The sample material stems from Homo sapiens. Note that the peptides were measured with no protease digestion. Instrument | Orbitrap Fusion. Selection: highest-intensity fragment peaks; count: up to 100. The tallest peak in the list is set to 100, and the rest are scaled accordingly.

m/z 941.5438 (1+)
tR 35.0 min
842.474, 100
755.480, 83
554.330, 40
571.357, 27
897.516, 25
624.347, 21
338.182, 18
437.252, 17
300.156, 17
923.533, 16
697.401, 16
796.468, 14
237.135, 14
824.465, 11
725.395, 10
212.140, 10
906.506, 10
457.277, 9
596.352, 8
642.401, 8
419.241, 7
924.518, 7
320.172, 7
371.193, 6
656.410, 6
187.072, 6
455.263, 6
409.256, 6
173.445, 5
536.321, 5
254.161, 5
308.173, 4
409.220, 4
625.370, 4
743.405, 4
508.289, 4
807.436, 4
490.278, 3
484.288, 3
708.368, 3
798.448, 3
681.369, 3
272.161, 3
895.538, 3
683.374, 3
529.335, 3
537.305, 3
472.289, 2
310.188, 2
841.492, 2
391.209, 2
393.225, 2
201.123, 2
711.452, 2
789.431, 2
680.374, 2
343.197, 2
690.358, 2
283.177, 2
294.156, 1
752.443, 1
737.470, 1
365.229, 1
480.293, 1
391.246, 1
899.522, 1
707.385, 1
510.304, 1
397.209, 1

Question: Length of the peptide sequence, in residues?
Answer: Residue count: 9.

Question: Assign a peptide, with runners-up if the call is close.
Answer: GEIAPRTVV
Match confidence: 99%
Also possible: none in contention

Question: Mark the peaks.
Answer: b2+ (187.07), TV internal (201.12), PR internal (254.16), a3+ (272.16), b3+ (300.16), a4+ (343.20), b4+ (371.19), y4-NH3+ (457.28), y5-NH3+ (554.33), y5+ (571.36), a6+ (596.35), b6+ (624.35), y6-NH3+ (625.37), a7+ (697.40), b7-H2O+ (707.39), b7-NH3+ (708.37), b7+ (725.40), y7-H2O+ (737.47), y7+ (755.48), a8+ (796.47), b8-NH3+ (807.44), b8+ (824.47), precursor-H2O+ (923.53), precursor-NH3+ (924.52)